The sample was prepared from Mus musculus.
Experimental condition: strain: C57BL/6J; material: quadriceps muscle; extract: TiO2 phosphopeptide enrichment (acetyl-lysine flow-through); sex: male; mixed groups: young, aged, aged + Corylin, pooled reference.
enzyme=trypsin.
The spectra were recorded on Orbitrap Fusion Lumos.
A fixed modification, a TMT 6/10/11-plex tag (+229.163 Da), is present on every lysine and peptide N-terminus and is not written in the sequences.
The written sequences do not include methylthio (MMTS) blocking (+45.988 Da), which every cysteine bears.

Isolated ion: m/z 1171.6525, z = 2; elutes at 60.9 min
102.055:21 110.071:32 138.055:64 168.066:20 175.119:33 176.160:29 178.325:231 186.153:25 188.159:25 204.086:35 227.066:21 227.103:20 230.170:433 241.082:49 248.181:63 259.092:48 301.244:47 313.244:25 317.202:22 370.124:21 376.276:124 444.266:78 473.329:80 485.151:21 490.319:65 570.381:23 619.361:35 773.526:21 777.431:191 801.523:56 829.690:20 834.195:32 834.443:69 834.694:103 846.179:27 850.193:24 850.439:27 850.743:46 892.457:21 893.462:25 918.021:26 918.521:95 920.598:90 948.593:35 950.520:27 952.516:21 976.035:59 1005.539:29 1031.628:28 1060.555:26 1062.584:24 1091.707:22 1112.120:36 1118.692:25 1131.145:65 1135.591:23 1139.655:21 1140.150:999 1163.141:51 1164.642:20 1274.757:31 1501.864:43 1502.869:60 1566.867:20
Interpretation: VDKFM(+15.99)IELDGTENK
ID confidence: firm, 99%
Not ruled out: none in contention
Modified residues: oxidation on M5; Precursor error: +4.1 ppm; Matched intensity: 34%; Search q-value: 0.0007; Protein: Beta-enolase (Eno3, P21550); Neutral mass: 2341.290 Da; Order taken from the database: V1-D2, M5-E7, G10-T11
Explained peaks: 102.055: Imm-E, 230.170: whole tag, 301.244: a1+, 376.276: y1+, 444.266: b2+, 490.319: y2+, 619.361: y3+, 773.526: a3+, 777.431: y5+, 801.523: b3+, 892.457: y6+, 920.598: a4+, 948.593: b4+, 1005.539: y7+, 1031.628: b5-CH4SO+, 1139.655: p-CH4SO++, 1163.141: p-NH3++, 1501.864: b9-CH4SO+, 1502.869: b9-CH4SO+ iso1